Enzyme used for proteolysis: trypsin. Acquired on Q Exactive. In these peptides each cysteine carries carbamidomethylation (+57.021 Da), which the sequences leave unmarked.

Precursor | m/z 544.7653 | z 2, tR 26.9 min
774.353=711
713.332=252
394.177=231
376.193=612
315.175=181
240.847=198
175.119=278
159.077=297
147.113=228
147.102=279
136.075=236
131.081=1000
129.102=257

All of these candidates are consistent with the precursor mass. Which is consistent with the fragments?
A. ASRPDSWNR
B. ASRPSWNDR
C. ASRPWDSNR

Option: C; peptide: ASRPWDSNR. Looking at matched b and y ions, we get 4 for A, 4 for B and 6 for C.

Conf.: very high
Peak identities: a2 (131.081), b2 (159.077), y1 (175.119), b3 (315.175), y3 (376.193), b6 (713.332), y6 (774.353)